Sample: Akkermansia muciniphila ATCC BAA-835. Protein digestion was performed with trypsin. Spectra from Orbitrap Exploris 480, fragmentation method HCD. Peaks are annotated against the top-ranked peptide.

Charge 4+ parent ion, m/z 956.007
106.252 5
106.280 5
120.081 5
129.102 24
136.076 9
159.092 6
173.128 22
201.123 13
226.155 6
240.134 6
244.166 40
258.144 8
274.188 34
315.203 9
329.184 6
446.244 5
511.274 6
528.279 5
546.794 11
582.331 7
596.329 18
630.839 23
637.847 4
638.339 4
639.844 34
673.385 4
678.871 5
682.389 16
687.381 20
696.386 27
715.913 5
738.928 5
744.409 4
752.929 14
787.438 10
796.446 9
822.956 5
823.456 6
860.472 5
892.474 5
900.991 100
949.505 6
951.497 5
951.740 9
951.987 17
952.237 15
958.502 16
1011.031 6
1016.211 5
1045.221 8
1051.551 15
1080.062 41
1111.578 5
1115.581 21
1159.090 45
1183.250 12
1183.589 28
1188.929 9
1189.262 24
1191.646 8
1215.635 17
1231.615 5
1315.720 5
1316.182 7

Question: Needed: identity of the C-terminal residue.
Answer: It is lysine (K).

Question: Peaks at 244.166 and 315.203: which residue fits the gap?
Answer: Observed 71.037, residue mass 71.037, matched to alanine (A).

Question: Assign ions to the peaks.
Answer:
- y17++, 900.991
- y22++, 1159.090
- y20++, 1080.062
- y2, 244.166
- b13++, 639.844
- b14++, 696.386
- y1-H2O, 129.102
- b13-H2O++, 630.839
- a2, 173.128
- y21++, 1115.581
- b14-H2O++, 687.381
- b12++, 596.329
- parent-H2O++++ M+2, 951.987
- y23++, 1215.635
- y18++, 958.502
- parent-H2O++++ M+3, 952.237
- y19++, 1051.551
- b15++, 752.929
- b2, 201.123
- b11++, 546.794
- b16-H2O++, 787.438
- b16++, 796.446
- y3, 315.203
- parent-H2O++++ M+1, 951.740
- b3, 258.144
- b12, 1191.646
- b28+++, 949.505
- b10++, 511.274
- b3-H2O, 240.134
- b17-NH3++, 823.456
- b20++, 1011.031
- b4, 329.184
- y2-H2O, 226.155
- immonium W, 159.092
- b18++, 860.472
- parent-H2O++++, 951.497
- b6, 528.279
- y17-NH3++, 892.474
- y13++, 715.913
- b17-H2O++, 822.956
- y4, 446.244
- b15-NH3++, 744.409

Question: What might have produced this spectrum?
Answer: SLGAQAIKHDAVSIISAGWDPGTDSVIRTLMLAMAPK
Confidence: 0.99

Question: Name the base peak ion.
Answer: The peak at m/z 900.991 belongs to y17++, i.e. the last 17 residues (PGTDSVIRTLMLAMAPK), charge 2+.